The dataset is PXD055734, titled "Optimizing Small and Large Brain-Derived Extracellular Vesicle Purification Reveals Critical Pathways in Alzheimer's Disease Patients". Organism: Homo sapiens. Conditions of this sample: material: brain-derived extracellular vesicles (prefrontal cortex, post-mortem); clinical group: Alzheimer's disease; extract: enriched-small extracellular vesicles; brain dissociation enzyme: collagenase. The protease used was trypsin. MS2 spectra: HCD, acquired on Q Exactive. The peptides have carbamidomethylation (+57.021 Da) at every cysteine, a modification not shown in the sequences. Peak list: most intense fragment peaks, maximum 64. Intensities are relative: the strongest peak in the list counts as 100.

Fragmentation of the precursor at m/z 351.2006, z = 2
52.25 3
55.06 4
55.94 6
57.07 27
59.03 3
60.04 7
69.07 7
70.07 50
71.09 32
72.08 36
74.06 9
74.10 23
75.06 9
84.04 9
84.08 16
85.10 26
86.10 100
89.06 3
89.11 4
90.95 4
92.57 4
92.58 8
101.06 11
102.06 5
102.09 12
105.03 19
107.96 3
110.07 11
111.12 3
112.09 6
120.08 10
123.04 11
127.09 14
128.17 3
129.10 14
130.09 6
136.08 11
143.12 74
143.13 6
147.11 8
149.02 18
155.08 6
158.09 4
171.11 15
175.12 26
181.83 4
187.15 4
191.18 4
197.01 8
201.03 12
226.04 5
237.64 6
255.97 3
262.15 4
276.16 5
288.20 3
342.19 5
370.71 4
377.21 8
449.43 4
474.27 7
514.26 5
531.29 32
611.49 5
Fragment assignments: y1 (175.12), y2 (276.16), y3 (377.21), y4 (474.27), y4(2+) (237.64), y5 (531.29), b2 (171.11), y1-NH3 (158.09), y5-NH3 (514.26), a2 (143.12), precursor-H2O(2+) (342.19), internal GP-CO (127.09), internal GP (155.08), imm(P) (70.07), imm(T) (74.06), imm(L/I) (86.10), imm(R-NH3) (112.09)
Proposed peptide: GIGPTTR
How sure: very likely
Other possibilities: nothing close
Modifications: none; Chemical formula: C29H52N10O10; Monoisotopic mass: 700.3868 Da; Precursor error: -0.2 ppm; Intensity explained: 46%; Cleavages seen: 5 of 6; Protein's organism: Homo sapiens